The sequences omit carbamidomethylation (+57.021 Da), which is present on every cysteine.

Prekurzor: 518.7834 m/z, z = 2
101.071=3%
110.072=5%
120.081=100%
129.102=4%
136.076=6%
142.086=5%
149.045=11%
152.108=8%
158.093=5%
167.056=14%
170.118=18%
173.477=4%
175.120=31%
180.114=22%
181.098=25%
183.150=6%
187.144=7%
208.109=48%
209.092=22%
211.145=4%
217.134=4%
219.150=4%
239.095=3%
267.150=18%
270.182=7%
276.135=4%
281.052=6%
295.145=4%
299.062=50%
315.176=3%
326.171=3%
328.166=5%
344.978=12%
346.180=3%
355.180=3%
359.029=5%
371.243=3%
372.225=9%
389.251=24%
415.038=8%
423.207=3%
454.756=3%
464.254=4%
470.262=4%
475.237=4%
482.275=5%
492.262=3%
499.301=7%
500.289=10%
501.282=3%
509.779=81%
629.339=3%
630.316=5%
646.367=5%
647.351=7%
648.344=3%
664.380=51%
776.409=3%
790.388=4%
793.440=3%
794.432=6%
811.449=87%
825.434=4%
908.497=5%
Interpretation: QPFFQK(hib)R
Estimated probability: 90%
PTMs: hydroxyisobutyrylation on K6; Matched intensity: 64%; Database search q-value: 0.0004; Neutral mass: 1035.552 Da; Order taken from the database: F4-Q5
Assignments: a1 (101.071) | immonium F (120.081) | y1-NH3 (158.093) | y1 (175.120) | b2-H2O (208.109) | b2-NH3 (209.092) | internal FF-CO (267.150) | internal FQ (276.135) | internal FF (295.145) | b3-H2O (355.180) | y2-H2O (371.243) | y2-NH3 (372.225) | y2 (389.251) | internal FFQ (423.207) | y6^2 (454.756) | y3-H2O (499.301) | y3-NH3 (500.289) | prec-H2O^2 (509.779) | y4-H2O (646.367) | y4-NH3 (647.351) | y4 (664.380) | y5-NH3 (794.432) | y5 (811.449) | y6 (908.497)

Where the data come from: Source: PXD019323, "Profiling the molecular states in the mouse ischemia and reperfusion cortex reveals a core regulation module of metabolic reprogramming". The biological material was derived from Mus musculus. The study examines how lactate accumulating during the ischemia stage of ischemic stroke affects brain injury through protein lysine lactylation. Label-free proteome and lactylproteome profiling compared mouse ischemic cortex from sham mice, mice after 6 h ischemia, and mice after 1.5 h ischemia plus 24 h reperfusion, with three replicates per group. Digest: trypsin. Recorded with HCD fragmentation (instrument: Q Exactive Plus).